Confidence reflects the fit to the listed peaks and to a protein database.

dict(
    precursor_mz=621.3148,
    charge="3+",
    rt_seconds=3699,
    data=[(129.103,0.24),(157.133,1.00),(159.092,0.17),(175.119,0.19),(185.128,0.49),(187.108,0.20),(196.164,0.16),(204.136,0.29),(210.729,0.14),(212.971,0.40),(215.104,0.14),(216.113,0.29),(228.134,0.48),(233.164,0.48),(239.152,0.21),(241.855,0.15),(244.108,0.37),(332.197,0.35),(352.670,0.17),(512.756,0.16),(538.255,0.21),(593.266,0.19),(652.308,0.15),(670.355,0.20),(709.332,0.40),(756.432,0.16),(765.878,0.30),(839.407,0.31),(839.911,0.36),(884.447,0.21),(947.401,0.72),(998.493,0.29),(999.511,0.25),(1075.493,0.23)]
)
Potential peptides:
1) ALFLDVQKPSQ[Deamidated]DEWGK | fairly confident, 85%
2) another sequence or form | doubtful, 15%
PTMs: deamidation on Q11
Formula: C85H128N20O27
Calculated monoisotopic mass: 1860.9258 Da
Matched intensity: 63%
Bonds covered: 6 of 15
What each peak is: 129.10: y1-H2O, 157.13: a2, 159.09: imm(W), 185.13: b2, 187.11: y2-NH3, 204.14: y2, 215.10: DV internal, 216.11: WG-CO internal, 228.13: VQ internal, 244.11: WG internal, 332.20: b3, 538.26: y9^2, 709.33: y12^2, 765.88: y13^2, 839.41: y14^2, 839.91: y14^2+i, 947.40: y8

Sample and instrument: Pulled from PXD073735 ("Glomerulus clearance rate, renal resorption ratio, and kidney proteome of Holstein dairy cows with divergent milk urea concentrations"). The sample analysed here came from Bos taurus. Digestion protease: trypsin. Spectra from Q Exactive HF.